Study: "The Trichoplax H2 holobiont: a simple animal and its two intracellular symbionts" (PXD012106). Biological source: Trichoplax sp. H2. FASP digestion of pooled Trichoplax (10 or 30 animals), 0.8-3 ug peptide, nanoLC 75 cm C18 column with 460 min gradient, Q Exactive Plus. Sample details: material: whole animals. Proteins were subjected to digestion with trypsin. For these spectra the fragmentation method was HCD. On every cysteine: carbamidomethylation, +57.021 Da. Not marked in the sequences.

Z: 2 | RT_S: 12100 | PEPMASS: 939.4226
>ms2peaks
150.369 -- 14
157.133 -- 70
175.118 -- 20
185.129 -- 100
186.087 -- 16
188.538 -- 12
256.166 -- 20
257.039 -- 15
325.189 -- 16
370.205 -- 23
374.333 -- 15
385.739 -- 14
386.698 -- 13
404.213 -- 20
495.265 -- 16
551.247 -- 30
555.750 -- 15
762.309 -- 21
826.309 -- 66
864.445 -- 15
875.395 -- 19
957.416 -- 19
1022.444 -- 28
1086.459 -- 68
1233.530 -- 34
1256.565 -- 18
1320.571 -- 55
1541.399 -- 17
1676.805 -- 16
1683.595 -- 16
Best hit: LAANSTSFFLCDM(+15.99)QEK (prob. 0.99)
Modifications: oxidation on M13; Elemental formula: C80H124N20O28S2; Monoisotopic mass: 1876.8335 Da; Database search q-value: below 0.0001; From protein: Isochorismatase-like domain-containing protein (TRIADDRAFT_20253, B3RI67); Residues whose order the peaks leave open: L1-A2, S5-T6, F9-L10, C11-D12, Q14-K16
Ions assigned: 157.133 -> a2 | 185.129 -> b2 | 186.087 -> internal AN | 256.166 -> b3 | 370.205 -> b4 | 404.213 -> y3 | 495.265 -> internal SFFL | 551.247 -> y4 | 762.309 -> y6-64 | 826.309 -> y6 | 875.395 -> y7-64 | 1086.459 -> y8 | 1233.530 -> y9 | 1256.565 -> y10-64 | 1320.571 -> y10